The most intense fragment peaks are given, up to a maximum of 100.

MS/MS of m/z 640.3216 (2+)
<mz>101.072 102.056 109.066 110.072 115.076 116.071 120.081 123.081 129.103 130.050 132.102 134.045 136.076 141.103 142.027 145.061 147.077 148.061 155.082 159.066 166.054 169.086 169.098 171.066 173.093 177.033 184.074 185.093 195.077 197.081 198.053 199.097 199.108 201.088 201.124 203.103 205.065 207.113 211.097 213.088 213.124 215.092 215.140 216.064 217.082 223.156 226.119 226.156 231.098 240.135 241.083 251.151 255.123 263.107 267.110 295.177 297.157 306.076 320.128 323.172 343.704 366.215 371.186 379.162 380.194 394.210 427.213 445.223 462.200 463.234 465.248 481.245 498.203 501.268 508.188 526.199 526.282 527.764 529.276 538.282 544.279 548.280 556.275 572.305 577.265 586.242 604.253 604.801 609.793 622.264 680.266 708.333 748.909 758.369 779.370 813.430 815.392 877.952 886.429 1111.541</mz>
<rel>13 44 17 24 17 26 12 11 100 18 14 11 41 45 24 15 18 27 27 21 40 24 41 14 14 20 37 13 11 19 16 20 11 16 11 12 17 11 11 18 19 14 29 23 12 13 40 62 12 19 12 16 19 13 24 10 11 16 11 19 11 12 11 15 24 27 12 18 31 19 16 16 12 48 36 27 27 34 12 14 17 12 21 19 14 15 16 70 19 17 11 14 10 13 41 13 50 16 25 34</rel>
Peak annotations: y1 at 148.061, y5 at 501.268, y6 at 572.305, y8 at 758.369, y9 at 815.392, y10 at 886.429, y12 2+ at 527.764, y13 at 1111.541, y13 2+ at 556.275, y14 2+ at 604.801, b2 at 169.098, b3 at 226.119, b4 at 323.172, b5 at 394.210, b6 at 465.248, b9 at 708.333, b10 at 779.370, b13 2+ at 538.282, y1-H2O at 130.050, b13-H2O 2+ at 529.276, a2 at 141.103, a4 at 295.177, a5 at 366.215, internal PAA at 240.135, internal GPAA at 297.157, imm E at 102.056
Best candidate: APGPAAGGEAPKAGE (prob. 0.99)
Modified residues: none | Chemical formula: C54H86N16O20 | Error: +6.4 ppm | Share of listed intensity explained: 33% | Bonds covered: 11 of 14 | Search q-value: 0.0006 | From protein: Brain acid soluble protein 1 (Basp1, Q91XV3) | Location: 112-126 | Protein's organism: Mus musculus | Order taken from the database: G8-E9, P11-A13

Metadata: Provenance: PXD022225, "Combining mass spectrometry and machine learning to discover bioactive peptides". The sample derives from Mus musculus. Sample details: material: brain; strain: C57BL/KS; genotype: Lepr db/+; health: lean control; time: age 15 weeks. The peptides under study were measured in the absence of a protease digestion step. Fragmentation by HCD.